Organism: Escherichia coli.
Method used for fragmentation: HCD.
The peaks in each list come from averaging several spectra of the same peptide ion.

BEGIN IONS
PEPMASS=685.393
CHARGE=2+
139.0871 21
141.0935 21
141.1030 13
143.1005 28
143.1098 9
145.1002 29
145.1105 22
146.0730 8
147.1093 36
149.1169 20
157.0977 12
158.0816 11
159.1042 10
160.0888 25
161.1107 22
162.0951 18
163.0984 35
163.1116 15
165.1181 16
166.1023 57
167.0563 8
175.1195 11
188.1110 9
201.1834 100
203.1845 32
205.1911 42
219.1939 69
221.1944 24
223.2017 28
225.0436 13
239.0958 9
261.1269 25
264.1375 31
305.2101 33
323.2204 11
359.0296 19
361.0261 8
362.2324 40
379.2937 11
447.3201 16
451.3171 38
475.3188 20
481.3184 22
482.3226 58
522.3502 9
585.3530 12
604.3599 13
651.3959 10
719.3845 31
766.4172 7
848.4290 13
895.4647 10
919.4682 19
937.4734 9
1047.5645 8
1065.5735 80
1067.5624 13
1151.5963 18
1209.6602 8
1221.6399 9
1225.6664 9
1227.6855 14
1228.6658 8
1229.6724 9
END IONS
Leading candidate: (+304.21)-GIEDEAK(+304.21)
Estimated probability: 0.99
Could also be: n/a
Modifications: an iTRAQ 8-plex tag on the N-terminus and an iTRAQ 8-plex tag on K7 | Monoisotopic mass: 1368.7710 Da | Backbone bonds with an ion: 6 of 6 | Protein's organism: Escherichia coli
Peak identities: whole tag (305.2101), b1 (362.2324), a2 (447.3201), y1 (451.3171), b2 (475.3188), y2 (522.3502), b3 (604.3599), y3 (651.3959), b4 (719.3845), y4 (766.4172), b5 (848.4290), y5 (895.4647), b6 (919.4682)